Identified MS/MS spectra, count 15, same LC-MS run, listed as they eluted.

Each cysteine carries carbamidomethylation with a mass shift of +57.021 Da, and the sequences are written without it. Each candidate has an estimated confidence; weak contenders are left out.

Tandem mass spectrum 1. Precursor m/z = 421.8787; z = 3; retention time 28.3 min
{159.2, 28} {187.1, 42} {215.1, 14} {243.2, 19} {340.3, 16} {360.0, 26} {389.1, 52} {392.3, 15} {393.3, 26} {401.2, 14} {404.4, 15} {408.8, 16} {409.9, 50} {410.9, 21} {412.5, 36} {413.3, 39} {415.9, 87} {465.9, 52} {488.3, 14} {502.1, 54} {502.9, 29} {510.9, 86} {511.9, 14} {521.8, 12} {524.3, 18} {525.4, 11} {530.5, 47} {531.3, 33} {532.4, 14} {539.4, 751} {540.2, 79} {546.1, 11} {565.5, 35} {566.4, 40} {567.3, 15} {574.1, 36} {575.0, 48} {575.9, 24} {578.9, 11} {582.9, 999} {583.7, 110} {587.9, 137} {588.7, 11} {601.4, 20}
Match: VSFNHFDKNR
P(correct): 0.99
Molecular formula: C56H82N18O16
Intensity explained: 58%
Peak assignments:
mz,ion
159.2,a2
187.1,b2
465.9,y7++
539.4,y8++
582.9,y9++

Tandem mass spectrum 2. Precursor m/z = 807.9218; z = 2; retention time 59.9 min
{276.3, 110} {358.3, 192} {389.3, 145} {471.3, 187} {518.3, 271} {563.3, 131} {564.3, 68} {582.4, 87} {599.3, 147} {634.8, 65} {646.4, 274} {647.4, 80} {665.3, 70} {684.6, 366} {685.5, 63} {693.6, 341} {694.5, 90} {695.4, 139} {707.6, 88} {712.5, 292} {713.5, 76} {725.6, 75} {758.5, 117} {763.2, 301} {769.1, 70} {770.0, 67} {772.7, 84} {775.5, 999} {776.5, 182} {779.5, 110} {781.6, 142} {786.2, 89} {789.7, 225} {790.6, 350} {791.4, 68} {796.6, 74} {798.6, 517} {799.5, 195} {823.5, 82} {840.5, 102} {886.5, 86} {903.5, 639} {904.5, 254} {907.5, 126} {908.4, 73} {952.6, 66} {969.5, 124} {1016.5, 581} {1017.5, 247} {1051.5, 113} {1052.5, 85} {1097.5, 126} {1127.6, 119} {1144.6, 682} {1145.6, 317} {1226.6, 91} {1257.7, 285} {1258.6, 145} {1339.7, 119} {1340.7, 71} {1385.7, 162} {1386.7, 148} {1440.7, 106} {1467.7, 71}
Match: TQQIQLQEQEITR
P(correct): 0.99
Molecular formula: C67H115N21O25
Intensity explained: 75%
Peak assignments:
mz,ion
276.3,y2
358.3,b3
389.3,y3
471.3,b4
518.3,y4
582.4,b5-NH3
599.3,b5
646.4,y5
647.4,y5 isotope
684.6,y11-H2O++
693.6,y11++
695.4,b6-NH3
712.5,b6
713.5,b6 isotope
775.5,y6
776.5,y6 isotope
798.6,precursor-H2O++
823.5,b7-NH3
840.5,b7
886.5,y7-NH3
903.5,y7
904.5,y7 isotope
952.6,b8-NH3
969.5,b8
1016.5,y8
1017.5,y8 isotope
1097.5,b9
1127.6,y9-NH3
1144.6,y9
1145.6,y9 isotope
1226.6,b10
1257.7,y10
1258.6,y10 isotope
1339.7,b11
1340.7,b11 isotope
1385.7,y11
1386.7,y11 isotope
1440.7,b12

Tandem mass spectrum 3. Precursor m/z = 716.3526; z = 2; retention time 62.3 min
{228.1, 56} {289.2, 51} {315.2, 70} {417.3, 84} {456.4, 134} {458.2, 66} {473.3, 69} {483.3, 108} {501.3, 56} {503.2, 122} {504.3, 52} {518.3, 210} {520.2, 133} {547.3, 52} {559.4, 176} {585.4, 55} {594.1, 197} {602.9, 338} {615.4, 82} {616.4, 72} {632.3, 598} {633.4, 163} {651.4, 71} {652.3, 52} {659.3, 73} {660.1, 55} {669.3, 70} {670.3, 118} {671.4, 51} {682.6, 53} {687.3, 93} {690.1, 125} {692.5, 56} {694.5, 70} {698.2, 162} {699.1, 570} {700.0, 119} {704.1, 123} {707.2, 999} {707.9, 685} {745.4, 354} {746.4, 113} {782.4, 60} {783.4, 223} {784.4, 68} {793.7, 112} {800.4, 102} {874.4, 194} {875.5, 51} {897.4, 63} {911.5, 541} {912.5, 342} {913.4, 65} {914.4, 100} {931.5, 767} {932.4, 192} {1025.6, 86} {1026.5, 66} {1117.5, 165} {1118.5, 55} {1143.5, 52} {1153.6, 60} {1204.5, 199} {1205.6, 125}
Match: LNSWGEINTQNR
P(correct): 0.99
Molecular formula: C60H94N20O21
Intensity explained: 58%
Peak assignments:
mz,ion
228.1,b2
289.2,y2
315.2,b3
417.3,y3
473.3,a4
483.3,b4-H2O
518.3,y4
559.4,y9++
602.9,y10++
615.4,y5-NH3
632.3,y5
633.4,y5 isotope
669.3,b6-H2O
670.3,b6-NH3
671.4,b6-NH3 isotope
687.3,b6
707.2,precursor-H2O++
745.4,y6
746.4,y6 isotope
782.4,b7-H2O
783.4,b7-NH3
784.4,b7-NH3 isotope
800.4,b7
874.4,y7
875.5,y7 isotope
897.4,b8-NH3
914.4,b8
931.5,y8
932.4,y8 isotope
1117.5,y9
1118.5,y9 isotope
1143.5,b10
1204.5,y10
1205.6,y10 isotope

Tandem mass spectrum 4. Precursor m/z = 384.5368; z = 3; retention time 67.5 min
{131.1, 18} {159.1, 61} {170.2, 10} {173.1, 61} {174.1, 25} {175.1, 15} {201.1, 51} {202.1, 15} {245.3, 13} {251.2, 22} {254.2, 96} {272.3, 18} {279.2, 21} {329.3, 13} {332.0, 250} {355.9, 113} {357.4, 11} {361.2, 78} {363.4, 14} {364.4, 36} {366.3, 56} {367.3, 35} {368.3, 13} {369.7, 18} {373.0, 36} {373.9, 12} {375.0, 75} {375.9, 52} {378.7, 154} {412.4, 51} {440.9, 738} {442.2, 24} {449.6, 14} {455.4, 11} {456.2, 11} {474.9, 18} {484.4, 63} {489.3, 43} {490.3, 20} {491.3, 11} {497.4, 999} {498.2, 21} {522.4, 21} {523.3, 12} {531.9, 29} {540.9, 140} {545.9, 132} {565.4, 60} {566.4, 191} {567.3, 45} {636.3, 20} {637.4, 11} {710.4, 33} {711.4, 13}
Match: ASIGIPWHDR
P(correct): 0.99
Molecular formula: C52H78N16O14
Intensity explained: 64%
Peak assignments:
mz,ion
254.2,b3-H2O
332.0,y8+++
355.9,y5++
378.7,precursor-H2O+++
412.4,y6++
440.9,y7++
442.2,b5
489.3,b9++
497.4,y8++
540.9,y9++
710.4,y5
711.4,y5 isotope

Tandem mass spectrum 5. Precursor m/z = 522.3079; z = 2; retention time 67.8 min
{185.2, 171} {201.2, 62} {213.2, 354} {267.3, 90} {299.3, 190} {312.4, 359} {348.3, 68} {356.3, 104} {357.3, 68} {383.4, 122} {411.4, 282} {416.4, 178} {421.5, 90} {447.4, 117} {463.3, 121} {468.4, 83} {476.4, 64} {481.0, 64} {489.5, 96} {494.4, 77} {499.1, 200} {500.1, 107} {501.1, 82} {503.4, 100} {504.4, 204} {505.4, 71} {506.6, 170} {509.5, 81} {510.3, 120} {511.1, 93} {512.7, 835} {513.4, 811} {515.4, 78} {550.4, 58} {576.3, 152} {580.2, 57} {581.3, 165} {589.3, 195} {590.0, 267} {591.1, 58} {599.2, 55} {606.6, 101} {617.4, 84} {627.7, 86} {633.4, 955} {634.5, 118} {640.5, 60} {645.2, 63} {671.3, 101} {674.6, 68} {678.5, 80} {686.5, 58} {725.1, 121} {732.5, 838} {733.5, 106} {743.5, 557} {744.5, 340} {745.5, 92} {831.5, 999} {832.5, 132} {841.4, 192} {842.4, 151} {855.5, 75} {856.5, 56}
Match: VLVVGLDGSGK
P(correct): 0.99
Molecular formula: C46H82N12O15
Intensity explained: 49%
Peak assignments:
mz,ion
185.2,a2
213.2,b2
312.4,b3
348.3,y4
383.4,a4
411.4,b4
416.4,y9++
463.3,y5
468.4,b5
513.4,precursor-H2O++
576.3,y6
633.4,y7
634.5,y7 isotope
678.5,b7-H2O
732.5,y8
733.5,y8 isotope
831.5,y9
832.5,y9 isotope

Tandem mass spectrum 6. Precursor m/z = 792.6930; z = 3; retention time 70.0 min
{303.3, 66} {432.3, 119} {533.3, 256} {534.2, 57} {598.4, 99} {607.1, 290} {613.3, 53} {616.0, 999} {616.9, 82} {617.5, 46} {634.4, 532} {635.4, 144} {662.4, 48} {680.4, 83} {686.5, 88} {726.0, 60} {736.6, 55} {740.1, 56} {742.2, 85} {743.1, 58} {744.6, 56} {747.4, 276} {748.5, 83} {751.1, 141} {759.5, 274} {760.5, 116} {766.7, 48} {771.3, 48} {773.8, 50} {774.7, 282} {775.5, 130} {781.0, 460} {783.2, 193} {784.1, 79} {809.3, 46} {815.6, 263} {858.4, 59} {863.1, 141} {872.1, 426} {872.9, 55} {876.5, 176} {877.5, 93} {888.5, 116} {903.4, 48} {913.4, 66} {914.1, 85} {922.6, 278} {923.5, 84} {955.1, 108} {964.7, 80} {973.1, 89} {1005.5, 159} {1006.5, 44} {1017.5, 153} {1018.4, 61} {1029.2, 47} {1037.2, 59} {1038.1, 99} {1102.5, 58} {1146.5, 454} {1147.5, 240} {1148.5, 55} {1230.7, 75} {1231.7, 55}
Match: DKTGEDIEEEPQEELTTEQR
P(correct): 0.99
Molecular formula: C96H154N26O44
Intensity explained: 67%
Peak assignments:
mz,ion
303.3,y2
432.3,y3
533.3,y4
534.2,y4 isotope
613.3,b11-H2O++
616.0,y10++
634.4,y5
635.4,y5 isotope
680.4,y11++
686.5,b12++
747.4,y6
748.5,y6 isotope
751.1,b13++
759.5,b7
760.5,b7 isotope
815.6,b14++
858.4,y7-H2O
863.1,b15-H2O++
872.1,b15++
876.5,y7
877.5,y7 isotope
888.5,b8
913.4,b16-H2O++
922.6,b16++
973.1,b17++
1005.5,y8
1006.5,y8 isotope
1017.5,b9
1018.4,b9 isotope
1146.5,b10
1147.5,b10 isotope
1230.7,y10
1231.7,y10 isotope

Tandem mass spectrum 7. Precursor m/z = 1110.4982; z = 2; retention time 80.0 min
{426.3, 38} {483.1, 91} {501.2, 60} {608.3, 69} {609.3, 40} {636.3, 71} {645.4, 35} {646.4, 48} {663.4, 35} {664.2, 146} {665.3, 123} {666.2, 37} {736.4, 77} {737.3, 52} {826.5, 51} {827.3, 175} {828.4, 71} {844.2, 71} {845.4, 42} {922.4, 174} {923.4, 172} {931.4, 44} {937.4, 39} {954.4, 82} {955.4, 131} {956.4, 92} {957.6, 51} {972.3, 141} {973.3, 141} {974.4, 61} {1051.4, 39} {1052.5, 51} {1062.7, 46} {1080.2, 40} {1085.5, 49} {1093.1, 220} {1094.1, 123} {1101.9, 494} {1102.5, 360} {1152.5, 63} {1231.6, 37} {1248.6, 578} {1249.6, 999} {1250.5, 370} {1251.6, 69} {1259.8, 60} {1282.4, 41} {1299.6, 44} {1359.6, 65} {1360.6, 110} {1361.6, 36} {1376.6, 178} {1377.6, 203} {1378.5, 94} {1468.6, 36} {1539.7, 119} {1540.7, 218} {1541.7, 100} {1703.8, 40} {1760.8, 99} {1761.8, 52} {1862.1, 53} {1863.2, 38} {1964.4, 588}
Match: QCATGYYQPTQWQTSCIK
P(correct): 0.90
Molecular formula: C96H142N26O31S2
Intensity explained: 36%
Peak assignments:
mz,ion
501.2,b5-NH3
608.3,y5
664.2,b6-NH3
736.4,y6
827.3,b7-NH3
828.4,b7-NH3 isotope
844.2,b7
845.4,b7 isotope
922.4,y7
954.4,b8-H2O
955.4,b8-NH3
956.4,b8-NH3 isotope
972.3,b8
1051.4,b9-H2O
1101.9,precursor-H2O++
1152.5,b10-H2O
1231.6,y10-NH3
1248.6,y10
1359.6,y11-NH3
1376.6,y11
1539.7,y12

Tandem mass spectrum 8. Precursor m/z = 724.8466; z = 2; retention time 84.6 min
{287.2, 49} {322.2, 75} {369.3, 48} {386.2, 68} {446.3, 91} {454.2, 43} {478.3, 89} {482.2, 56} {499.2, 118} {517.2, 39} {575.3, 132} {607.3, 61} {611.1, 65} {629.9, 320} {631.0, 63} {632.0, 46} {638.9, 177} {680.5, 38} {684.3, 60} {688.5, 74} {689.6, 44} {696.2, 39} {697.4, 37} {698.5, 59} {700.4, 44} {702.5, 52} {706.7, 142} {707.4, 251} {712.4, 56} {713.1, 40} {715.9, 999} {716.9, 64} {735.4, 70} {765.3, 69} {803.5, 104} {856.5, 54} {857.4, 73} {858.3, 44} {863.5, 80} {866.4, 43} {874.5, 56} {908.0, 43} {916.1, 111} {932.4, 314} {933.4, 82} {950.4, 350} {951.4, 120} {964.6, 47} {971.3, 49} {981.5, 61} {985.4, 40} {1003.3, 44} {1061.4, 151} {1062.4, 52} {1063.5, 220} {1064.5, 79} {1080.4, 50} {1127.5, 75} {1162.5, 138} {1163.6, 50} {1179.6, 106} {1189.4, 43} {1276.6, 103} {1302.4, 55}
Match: TANTEEDIEWIK
P(correct): 0.99
Molecular formula: C63H97N15O24
Intensity explained: 52%
Peak assignments:
mz,ion
287.2,b3
446.3,y3
499.2,b5-H2O
517.2,b5
575.3,y4
629.9,y10-H2O++
638.9,y10++
688.5,y5
689.6,y5 isotope
715.9,precursor-H2O++
803.5,y6
857.4,b8-NH3
858.3,b8-NH3 isotope
874.5,b8
932.4,y7
933.4,y7 isotope
985.4,b9-H2O
1003.3,b9
1061.4,y8
1062.4,y8 isotope
1162.5,y9
1163.6,y9 isotope
1189.4,b10
1276.6,y10
1302.4,b11

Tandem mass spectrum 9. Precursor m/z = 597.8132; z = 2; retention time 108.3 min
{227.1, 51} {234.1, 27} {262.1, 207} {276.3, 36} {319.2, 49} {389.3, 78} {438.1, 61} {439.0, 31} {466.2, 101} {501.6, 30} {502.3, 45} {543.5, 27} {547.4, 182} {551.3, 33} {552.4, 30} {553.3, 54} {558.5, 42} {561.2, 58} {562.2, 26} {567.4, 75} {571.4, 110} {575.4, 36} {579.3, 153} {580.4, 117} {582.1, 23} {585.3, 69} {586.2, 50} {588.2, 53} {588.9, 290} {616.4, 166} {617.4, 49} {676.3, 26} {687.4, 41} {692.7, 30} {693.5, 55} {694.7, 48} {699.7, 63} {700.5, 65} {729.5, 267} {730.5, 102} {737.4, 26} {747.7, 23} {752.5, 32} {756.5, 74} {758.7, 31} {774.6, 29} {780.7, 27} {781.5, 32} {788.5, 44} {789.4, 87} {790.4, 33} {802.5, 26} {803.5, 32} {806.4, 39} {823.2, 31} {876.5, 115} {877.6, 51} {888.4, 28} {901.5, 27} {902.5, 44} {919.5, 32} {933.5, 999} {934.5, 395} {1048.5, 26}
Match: TCGFLNILEK
P(correct): 0.99
Molecular formula: C53H87N13O16S
Intensity explained: 72%
Peak assignments:
mz,ion
234.1,a2
262.1,b2
276.3,y2
319.2,b3
389.3,y3
438.1,a4
466.2,b4
502.3,y4
547.4,y9++
551.3,a5
561.2,b5-H2O
562.2,b5-H2O isotope
579.3,b5
588.9,precursor-H2O++
616.4,y5
617.4,y5 isotope
676.3,b6-NH3
729.5,y6
730.5,y6 isotope
788.5,b7-H2O
789.4,b7-NH3
790.4,b7-NH3 isotope
806.4,b7
876.5,y7
877.6,y7 isotope
901.5,b8-H2O
902.5,b8-NH3
919.5,b8
933.5,y8
934.5,y8 isotope
1048.5,b9

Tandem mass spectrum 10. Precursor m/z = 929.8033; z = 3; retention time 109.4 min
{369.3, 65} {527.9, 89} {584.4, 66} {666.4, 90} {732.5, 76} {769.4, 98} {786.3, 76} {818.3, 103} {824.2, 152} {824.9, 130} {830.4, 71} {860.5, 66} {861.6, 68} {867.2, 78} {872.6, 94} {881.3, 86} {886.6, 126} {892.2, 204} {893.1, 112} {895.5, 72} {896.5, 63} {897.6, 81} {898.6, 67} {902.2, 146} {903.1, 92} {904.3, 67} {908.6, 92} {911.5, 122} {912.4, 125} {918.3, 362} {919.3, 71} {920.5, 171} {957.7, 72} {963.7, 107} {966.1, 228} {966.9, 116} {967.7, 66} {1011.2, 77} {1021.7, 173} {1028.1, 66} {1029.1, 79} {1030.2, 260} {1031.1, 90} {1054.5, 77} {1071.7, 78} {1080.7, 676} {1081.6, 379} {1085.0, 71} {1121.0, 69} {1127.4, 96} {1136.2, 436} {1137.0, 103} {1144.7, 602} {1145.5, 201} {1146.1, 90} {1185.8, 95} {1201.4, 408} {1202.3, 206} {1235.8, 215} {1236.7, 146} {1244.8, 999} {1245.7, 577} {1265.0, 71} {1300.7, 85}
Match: IWSIQTQQCALQYLGHQGSVNSIR
P(correct): 0.99
Molecular formula: C121H191N37O37S
Intensity explained: 44%
Peak assignments:
mz,ion
369.3,b3-H2O
527.9,y10++
584.4,y11++
732.5,y7
830.4,y22+++
860.5,y8
892.2,y23+++
902.2,y16++
966.1,y17++
1030.2,y18++
1054.5,y10
1071.7,y19-H2O++
1080.7,y19++
1127.4,b9-H2O
1144.7,y20++
1145.5,b9
1201.4,y21++
1235.8,y22-H2O++
1244.8,y22++

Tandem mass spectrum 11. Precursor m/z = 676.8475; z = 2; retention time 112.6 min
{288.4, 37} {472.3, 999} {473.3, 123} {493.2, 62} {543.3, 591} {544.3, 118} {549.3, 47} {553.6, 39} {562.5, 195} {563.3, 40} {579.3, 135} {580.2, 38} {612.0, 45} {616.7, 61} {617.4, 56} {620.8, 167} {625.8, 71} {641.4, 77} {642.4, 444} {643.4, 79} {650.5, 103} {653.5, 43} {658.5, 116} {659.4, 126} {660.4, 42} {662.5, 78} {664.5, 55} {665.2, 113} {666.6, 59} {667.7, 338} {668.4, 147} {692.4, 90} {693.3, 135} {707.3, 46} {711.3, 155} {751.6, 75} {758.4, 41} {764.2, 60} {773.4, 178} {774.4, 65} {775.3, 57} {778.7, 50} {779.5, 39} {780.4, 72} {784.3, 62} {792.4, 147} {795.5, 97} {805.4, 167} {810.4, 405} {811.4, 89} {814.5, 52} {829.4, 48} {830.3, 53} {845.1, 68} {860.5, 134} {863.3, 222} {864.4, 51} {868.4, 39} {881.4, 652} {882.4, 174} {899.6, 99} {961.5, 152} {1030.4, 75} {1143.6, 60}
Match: DLYTSMVAPSLR
P(correct): 0.99
Molecular formula: C59H97N15O19S
Intensity explained: 59%
Peak assignments:
mz,ion
472.3,y4
473.3,y4 isotope
493.2,b4
543.3,y5
544.3,y5 isotope
580.2,b5
642.4,y6
643.4,y6 isotope
667.7,precursor-H2O++
693.3,b6-H2O
711.3,b6
773.4,y7
774.4,y7 isotope
792.4,b7-H2O
810.4,b7
811.4,b7 isotope
860.5,y8
881.4,b8
882.4,b8 isotope
961.5,y9

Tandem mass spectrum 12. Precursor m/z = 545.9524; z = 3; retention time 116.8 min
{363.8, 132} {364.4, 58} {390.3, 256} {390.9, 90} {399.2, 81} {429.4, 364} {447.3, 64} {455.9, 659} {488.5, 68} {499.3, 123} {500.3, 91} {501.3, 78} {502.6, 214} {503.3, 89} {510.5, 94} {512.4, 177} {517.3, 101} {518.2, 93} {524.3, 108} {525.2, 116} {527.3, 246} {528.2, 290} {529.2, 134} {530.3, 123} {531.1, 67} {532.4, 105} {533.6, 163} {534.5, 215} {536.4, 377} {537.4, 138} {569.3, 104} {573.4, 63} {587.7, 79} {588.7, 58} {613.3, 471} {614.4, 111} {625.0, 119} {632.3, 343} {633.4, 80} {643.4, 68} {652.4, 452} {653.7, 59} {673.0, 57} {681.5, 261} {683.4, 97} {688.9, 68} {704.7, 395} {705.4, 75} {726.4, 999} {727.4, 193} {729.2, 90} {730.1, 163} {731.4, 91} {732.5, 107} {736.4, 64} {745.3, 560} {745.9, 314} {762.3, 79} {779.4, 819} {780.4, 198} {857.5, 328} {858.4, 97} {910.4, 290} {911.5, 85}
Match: RIEDVLMFDELQK
P(correct): 0.99
Molecular formula: C72H118N18O23S
Intensity explained: 57%
Peak assignments:
mz,ion
363.8,b6++
390.3,y6++
399.2,b3
429.4,b7++
455.9,y7++
499.3,y4-H2O
512.4,y8++
517.3,y4
613.3,b5
614.4,b5 isotope
625.0,b10++
632.3,y5
633.4,y5 isotope
681.5,b11++
726.4,b6
727.4,b6 isotope
736.4,b12-H2O++
745.3,b12++
762.3,y6-NH3
779.4,y6
780.4,y6 isotope
857.5,b7
858.4,b7 isotope
910.4,y7
911.5,y7 isotope

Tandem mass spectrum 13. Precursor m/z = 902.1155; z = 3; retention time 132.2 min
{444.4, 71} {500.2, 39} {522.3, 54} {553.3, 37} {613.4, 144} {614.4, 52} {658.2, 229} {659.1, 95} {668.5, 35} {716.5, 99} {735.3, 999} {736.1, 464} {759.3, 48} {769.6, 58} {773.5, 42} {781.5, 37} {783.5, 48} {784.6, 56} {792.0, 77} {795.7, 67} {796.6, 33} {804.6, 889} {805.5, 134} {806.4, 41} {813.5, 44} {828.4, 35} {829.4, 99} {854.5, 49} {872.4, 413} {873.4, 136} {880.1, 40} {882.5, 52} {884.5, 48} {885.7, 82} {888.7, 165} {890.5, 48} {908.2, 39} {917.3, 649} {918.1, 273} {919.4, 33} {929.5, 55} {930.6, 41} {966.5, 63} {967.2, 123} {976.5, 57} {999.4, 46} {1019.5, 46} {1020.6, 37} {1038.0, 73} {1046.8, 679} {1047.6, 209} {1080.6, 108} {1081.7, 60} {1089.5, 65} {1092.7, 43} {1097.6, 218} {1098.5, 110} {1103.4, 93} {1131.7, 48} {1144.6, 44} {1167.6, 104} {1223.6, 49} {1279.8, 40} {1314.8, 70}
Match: LADEAICVGPAPTNQSYLNMDAILK
P(correct): 0.90
Molecular formula: C117H190N30O39S2
Intensity explained: 50%
Peak assignments:
mz,ion
444.4,y4
500.2,b5
613.4,b6
614.4,b6 isotope
804.6,y14++
854.5,b8-H2O
872.4,b8
873.4,b8 isotope
885.7,b17-H2O++
888.7,y16++
917.3,y17++
929.5,b9
930.6,b9 isotope
966.5,y18++
1046.8,y19++
1080.6,y9
1081.7,y9 isotope
1097.6,b11
1098.5,b11 isotope
1103.4,y20++
1167.6,y10
1279.8,b24++

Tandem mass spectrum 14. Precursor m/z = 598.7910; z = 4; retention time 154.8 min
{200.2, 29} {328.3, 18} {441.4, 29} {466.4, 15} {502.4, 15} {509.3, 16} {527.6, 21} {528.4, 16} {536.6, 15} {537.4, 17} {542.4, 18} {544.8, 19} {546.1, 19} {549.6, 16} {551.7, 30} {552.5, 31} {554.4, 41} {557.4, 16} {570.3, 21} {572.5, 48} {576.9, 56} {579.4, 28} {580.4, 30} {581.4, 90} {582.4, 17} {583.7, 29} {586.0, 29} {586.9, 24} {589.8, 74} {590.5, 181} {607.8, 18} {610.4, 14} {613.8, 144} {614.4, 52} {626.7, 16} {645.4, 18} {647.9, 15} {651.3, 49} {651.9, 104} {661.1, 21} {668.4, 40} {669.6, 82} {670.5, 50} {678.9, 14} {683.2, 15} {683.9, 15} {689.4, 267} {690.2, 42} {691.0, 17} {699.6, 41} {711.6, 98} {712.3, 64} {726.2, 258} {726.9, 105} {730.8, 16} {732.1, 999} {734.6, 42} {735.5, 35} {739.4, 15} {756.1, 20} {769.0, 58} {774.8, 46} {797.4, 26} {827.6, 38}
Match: AQQLLGKWEEAYHDLTMACK
P(correct): 0.99
Molecular formula: C105H162N28O32S2
Intensity explained: 45%
Peak assignments:
mz,ion
200.2,b2
441.4,b4
554.4,b5
613.8,y15+++
669.6,y11++
689.4,y17+++
711.6,a7
732.1,y18+++
827.6,y13++

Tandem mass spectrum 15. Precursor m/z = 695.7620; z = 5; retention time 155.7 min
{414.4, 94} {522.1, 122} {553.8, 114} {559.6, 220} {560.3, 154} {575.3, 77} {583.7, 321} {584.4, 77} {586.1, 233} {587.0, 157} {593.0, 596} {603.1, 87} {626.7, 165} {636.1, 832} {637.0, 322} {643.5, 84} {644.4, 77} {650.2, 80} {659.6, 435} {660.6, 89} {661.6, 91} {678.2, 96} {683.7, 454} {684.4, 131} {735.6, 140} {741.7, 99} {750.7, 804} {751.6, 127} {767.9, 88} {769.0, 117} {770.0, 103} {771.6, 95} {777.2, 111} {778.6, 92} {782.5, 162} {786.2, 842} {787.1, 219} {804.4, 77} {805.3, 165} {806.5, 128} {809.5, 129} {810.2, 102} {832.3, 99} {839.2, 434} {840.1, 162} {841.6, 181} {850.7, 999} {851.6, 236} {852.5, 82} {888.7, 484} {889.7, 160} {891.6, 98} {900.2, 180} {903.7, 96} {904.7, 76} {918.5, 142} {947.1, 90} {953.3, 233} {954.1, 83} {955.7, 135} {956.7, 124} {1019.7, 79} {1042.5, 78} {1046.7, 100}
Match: LKELCPDAKHELELVEADLTKPESWEPAVK
P(correct): 0.90
Molecular formula: C155H248N38O50S
Intensity explained: 48%
Peak assignments:
mz,ion
414.4,y4
593.0,b15+++
636.1,b16+++ or y11++
659.6,b17+++
661.6,b11++
750.7,y13++
782.5,b13++
786.2,y14++
839.2,b14++
850.7,y15++
888.7,b15++
900.2,y16++
953.3,b16++
1042.5,y9

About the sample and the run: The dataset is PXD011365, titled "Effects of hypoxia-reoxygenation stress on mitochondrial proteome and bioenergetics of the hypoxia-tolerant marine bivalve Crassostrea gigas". Sample species: Magallana gigas. The sample: material: gill mitochondria; extract: phosphoprotein-enriched mitochondrial proteins. Peptides were produced with trypsin as the protease. Fragmentation | CID. Fragments were measured at unit resolution, so match them within 0.5 m/z.